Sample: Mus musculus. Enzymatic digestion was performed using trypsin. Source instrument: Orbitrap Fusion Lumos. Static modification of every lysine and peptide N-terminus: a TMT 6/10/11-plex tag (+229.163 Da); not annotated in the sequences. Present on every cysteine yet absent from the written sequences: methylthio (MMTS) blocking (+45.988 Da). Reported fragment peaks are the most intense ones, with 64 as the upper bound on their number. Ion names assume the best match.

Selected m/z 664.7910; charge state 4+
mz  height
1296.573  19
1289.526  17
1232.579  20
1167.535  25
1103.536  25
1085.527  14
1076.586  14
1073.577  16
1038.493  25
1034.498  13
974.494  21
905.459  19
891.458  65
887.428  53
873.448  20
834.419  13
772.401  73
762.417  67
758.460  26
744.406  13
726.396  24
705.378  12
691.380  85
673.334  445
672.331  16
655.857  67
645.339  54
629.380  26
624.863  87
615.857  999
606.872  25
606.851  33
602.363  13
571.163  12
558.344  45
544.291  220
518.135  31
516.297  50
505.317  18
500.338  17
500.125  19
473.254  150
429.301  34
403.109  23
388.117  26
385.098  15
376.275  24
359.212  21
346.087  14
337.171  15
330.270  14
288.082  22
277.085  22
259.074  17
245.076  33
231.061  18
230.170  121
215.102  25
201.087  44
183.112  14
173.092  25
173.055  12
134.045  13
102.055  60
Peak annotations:
- immonium E, 102.055
- y1, 134.045
- tag ion, 230.170
- y2-H2O, 245.076
- internal-DGD, 288.082
- internal-DDD, 346.087
- b1, 359.212
- internal-DGDD, 403.109
- b2, 473.254
- internal-AKA, 500.338
- a3, 516.297
- b3, 544.291
- internal-EAK, 558.344
- internal-EAKA, 629.380
- a4, 645.339
- b4, 673.334
- y4, 691.380
- internal-M(ox)EAK, 705.378
- y5-H2O, 744.406
- y5, 762.417
- b5, 772.401
- y6-H2O, 873.448
- b6, 887.428
- y6, 891.458
- y7-CH4SO, 974.494
- y7, 1038.493
- y8-CH4SO, 1103.536
- y8, 1167.535
- y9-CH4SO, 1232.579
- b10, 1289.526
- y9, 1296.573
Peptide call: ENAEVDGDDDAEEM(ox)EAKAED (prob. 0.99)
Modifications: oxidation on M14
Bonds covered: 14 of 19
Residues whose order the peaks leave open: G7-D10, K17-E19